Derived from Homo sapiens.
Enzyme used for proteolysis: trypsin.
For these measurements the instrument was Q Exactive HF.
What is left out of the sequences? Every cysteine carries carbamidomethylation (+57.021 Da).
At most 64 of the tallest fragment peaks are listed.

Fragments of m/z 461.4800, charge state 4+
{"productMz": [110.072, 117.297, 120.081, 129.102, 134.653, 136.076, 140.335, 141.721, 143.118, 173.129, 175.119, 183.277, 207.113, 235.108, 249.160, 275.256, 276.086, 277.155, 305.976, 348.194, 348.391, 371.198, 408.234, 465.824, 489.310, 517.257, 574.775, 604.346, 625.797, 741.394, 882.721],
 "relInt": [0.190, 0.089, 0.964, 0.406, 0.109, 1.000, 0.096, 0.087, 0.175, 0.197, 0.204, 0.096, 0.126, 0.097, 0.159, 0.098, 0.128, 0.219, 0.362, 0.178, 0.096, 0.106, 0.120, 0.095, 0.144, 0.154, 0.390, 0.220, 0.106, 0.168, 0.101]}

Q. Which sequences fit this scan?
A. LYAVFTDYEHDKVSR
Confidence: near certain, 99%
Other possibilities: none

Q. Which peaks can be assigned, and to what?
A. 110.072: H immonium | 120.081: F immonium | 136.076: Y immonium | 175.119: y1 | 207.113: int YA-CO | 235.108: int YA | 249.160: a2 | 277.155: b2 | 348.194: b3 | 371.198: y6^2 | 489.310: y4 | 517.257: y8^2 | 574.775: y9^2 | 604.346: y5 | 741.394: y6

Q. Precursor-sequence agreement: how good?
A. Using the theoretical m/z of 461.4810, one obtains an error of -2.1 ppm.

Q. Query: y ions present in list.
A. y1, y4, y5, y6, y8 and y9.

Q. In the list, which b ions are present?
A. b2 and b3.